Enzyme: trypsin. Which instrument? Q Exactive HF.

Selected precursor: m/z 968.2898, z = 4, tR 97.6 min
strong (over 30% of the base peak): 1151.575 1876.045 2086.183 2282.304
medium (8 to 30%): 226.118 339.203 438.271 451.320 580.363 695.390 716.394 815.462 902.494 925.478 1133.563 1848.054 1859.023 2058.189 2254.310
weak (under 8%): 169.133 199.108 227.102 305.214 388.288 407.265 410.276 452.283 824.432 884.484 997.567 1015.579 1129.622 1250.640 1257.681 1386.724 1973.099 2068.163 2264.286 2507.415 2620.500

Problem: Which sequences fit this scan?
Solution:
1. [TMTpro]-FTYVSLNQEGK[TMTpro]PLPVPQLVPETEDEK[TMTpro] (99%)

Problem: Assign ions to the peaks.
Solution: 199.108 = int PE-CO, 226.118 = int PQ, 227.102 = int PE, 305.214 = tag ion, 339.203 = int PQL, 407.265 = int PLPV, 438.271 = int VPQL, 451.320 = y1, 452.283 = b1, 580.363 = y2, 695.390 = y3, 716.394 = b3, 815.462 = b4, 824.432 = y4, 884.484 = b5-H2O, 902.494 = b5, 925.478 = y5, 997.567 = b6-H2O, 1015.579 = b6, 1129.622 = b7, 1133.563 = y7-H2O, 1151.575 = y7, 1250.640 = y8, 1257.681 = b8, 1386.724 = b9, 1848.054 = a11, 1859.023 = b11-NH3, 1876.045 = b11, 1973.099 = b12, 2058.189 = a13, 2068.163 = b13-H2O, 2086.183 = b13, 2254.310 = a15, 2264.286 = b15-H2O, 2282.304 = b15, 2507.415 = b17, 2620.500 = b18

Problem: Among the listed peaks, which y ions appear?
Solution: y1, y2, y3, y4, y5, y7 and y8.

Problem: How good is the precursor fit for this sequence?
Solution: Expected m/z 968.2894; deviation +0.4 ppm.

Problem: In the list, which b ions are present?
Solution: b1, b3, b4, b5, b6, b7, b8, b9, b11, b12, b13, b15, b17 and b18.

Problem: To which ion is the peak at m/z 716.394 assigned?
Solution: The ion b3 gives the peak at m/z 716.394; it corresponds to the first 3 residues (FTY), charge 1+.